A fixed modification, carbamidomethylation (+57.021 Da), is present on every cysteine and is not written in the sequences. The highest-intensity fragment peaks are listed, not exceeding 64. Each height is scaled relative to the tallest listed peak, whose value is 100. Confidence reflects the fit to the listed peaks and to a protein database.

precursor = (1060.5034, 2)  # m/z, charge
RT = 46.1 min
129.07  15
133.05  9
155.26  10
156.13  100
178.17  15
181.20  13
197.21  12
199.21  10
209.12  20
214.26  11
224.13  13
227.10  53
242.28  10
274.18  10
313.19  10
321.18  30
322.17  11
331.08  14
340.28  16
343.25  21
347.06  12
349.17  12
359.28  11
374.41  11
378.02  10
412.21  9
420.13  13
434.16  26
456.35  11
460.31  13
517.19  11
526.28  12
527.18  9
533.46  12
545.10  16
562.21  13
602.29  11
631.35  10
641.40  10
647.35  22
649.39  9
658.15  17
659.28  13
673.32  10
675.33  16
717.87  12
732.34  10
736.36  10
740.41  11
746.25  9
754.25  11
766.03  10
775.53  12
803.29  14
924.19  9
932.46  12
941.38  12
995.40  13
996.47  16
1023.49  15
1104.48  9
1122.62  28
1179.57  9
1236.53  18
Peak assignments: 156.13 is y1, 209.12 is y2-H2O, 214.26 is a2, 224.13 is b2-H2O, 227.10 is y2, 242.28 is b2, 340.28 is y3, 526.28 is y5, 545.10 is b4-NH3, 562.21 is b4, 647.35 is a5, 675.33 is b5, 732.34 is b6, 775.53 is a7, 803.29 is b7, 941.38 is y9, 995.40 is a9, 996.47 is y19²⁺, 1023.49 is b9, 1104.48 is b10-H2O, 1122.62 is b10, 1179.57 is b11, 1236.53 is b12
First choice: KICCIGAGYVGGPTCSVIAH
ID confidence: near certain, 99%
Next best: n/a
Mods: only the fixed ones
Precursor error: -4.3 ppm
Matched intensity: 48%
Backbone bonds with an ion: 14 of 19
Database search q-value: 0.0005
From protein: UDP-glucose 6-dehydrogenase (UGDH, O60701)
Protein's organism: Homo sapiens
Measured neutral mass: 2118.992 Da

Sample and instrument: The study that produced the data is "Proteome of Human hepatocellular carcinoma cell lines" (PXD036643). The sample was taken from Homo sapiens. The sample: run type: fraction series; strain: HCCLM3; material: cultured cells; health: hepatocellular carcinoma; medium: DMEM with 10% fetal bovine serum; extract: whole-cell lysate tryptic peptides, high-pH reversed-phase fractionated; fraction: 6. The digestion used trypsin. Fragmentation: HCD; instrument: Q Exactive HF. Fragments were measured at unit resolution, so match them within 0.5 m/z.